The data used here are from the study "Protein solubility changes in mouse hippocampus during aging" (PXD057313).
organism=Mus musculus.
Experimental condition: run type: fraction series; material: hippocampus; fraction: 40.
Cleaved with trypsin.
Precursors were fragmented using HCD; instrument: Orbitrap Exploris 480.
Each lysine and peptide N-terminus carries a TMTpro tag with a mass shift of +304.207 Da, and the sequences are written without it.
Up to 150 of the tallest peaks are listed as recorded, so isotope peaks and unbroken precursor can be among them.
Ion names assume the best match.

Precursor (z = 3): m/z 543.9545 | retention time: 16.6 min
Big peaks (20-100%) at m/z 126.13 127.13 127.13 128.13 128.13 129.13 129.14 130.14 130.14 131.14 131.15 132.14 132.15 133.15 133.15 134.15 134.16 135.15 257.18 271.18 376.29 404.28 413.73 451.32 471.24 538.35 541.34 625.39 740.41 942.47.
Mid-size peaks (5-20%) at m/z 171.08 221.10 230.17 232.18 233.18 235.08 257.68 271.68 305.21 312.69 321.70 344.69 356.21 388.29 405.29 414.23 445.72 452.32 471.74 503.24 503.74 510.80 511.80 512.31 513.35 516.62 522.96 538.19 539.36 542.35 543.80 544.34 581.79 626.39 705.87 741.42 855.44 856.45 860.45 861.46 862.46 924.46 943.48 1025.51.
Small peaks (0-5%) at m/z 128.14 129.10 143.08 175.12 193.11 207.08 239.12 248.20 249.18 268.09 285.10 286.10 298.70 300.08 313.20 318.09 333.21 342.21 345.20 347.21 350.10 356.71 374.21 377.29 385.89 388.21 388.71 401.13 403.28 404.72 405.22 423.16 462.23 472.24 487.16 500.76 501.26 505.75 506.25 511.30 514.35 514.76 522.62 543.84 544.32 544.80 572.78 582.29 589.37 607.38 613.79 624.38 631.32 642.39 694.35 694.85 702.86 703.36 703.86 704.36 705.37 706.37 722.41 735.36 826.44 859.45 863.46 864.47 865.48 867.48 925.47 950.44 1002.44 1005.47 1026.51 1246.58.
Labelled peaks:
- y1, 451.32
- y2, 538.35
- y3, 625.39
- y4, 740.41
- y5, 855.44
- y6, 942.47
- y8 2+, 613.79
- b1, 404.28
- b2, 541.34
- b2 2+, 271.18
- b3 2+, 344.69
- b4 2+, 388.21
- b5 2+, 445.72
- b6, 1005.47
- b6 2+, 503.24
- y3-H2O, 607.38
- y4-H2O, 722.41
- y6-H2O, 924.46
- y7-CH4SO, 1025.51
- y8-CH4SO 2+, 581.79
- b3-CH4SO, 624.38
- b5-CH4SO, 826.44
- a1, 376.29
- a2, 513.35
- p-CH4SO 3+, 522.62
- int M[Oxidation]S-CO, 207.08
- int M[Oxidation]S, 235.08
- int HM[Oxidation], 285.10
- int SDD-H2O, 300.08
- int SDD, 318.09
- int M[Oxidation]SD, 350.10
- int HM[Oxidation]SD, 487.16
- whole tag, 305.21
- reporter ion, 126.13
- reporter ion, 127.13
- reporter ion, 127.13
- reporter ion, 128.13
- reporter ion, 128.13
- reporter ion, 128.14
- reporter ion, 129.13
- reporter ion, 129.14
- reporter ion, 130.14
- reporter ion, 130.14
- reporter ion, 131.14
- reporter ion, 131.15
- reporter ion, 132.14
- reporter ion, 132.15
- reporter ion, 133.15
- reporter ion, 133.15
- reporter ion, 134.15
- reporter ion, 134.16
- reporter ion, 135.15
- b2 2+ isotope, 271.68
- b3 2+ isotope, 345.20
- a1 isotope, 377.29
- b4 2+ isotope, 388.71
- b1 isotope, 405.29
- y1 isotope, 452.32
- b6 2+ isotope, 503.74
- a2 isotope, 514.35
- p-CH4SO 3+ isotope, 522.96
- y2 isotope, 539.36
- b2 isotope, 542.35
- y8-CH4SO 2+ isotope, 582.29
- y3 isotope, 626.39
- y4 isotope, 741.42
- y5 isotope, 856.45
- y6-H2O isotope, 925.47
- y6 isotope, 943.48
- y7-CH4SO isotope, 1026.51
Sequence: VHM[Oxidation]SDDSSK
Confidence in the match: 0.99
PTMs: oxidation on M3 | Calculated monoisotopic mass: 1628.8325 Da | Intensity explained: 79% | Cleavages seen: 8 of 8 | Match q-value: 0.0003 | Protein: Ras association (RalGDS/AF-6) and pleckstrin homology domains 1 (Raph1, F2Z3U3) | Taxon: Mus musculus | Measured neutral mass: 1628.842 Da | Residues whose order the peaks leave open: none